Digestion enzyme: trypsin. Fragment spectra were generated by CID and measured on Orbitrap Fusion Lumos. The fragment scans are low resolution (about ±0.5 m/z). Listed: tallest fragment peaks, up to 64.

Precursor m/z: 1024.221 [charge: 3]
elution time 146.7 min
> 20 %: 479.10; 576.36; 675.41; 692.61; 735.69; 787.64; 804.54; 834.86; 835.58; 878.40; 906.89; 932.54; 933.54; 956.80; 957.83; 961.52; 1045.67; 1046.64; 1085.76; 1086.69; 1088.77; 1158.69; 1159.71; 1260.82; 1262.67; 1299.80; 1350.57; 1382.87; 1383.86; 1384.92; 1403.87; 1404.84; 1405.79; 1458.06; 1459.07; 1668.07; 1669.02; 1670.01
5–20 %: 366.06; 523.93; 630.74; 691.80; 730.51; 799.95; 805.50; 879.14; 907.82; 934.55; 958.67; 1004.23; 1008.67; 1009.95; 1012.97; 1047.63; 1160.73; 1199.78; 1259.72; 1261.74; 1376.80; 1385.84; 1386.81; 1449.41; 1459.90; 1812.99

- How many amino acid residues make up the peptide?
  It has 24 residues.

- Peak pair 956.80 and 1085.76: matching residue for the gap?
  Gap of 128.96 observed, consistent with residue mass 129.04 for glutamate (E).

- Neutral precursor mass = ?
  In daltons, 3069.641, from (m/z − 1.00728) × 3.

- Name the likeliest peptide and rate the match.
  (tmt)-NMTVEQLLTGSPTSPTVEPEK(tmt)PTR
Reliability: almost certain

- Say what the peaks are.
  {"366.06": "y(4)++", "479.10": "y(6)++", "576.36": "b(3)", "675.41": "b(4)", "730.51": "y(4)", "735.69": "y(11)++", "804.54": "b(5)", "805.50": "b(5) iso1", "834.86": "y(13)++", "878.40": "y(14)++", "906.89": "y(15)++", "932.54": "b(6)", "933.54": "b(6) iso1", "956.80": "y(6)", "1045.67": "b(7)", "1046.64": "b(7) iso1", "1085.76": "y(7)", "1158.69": "b(8)", "1259.72": "b(9)", "1299.80": "b(10)-NH3", "1382.87": "y(10)", "1403.87": "b(11)", "1668.07": "y(13)"}

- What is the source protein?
  (E3-independent) E2 ubiquitin-conjugating enzyme (UBE2O, Q9C0C9), residues 826 to 849.

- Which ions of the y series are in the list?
  y4, y6, y7, y10, y11, y13, y14 and y15.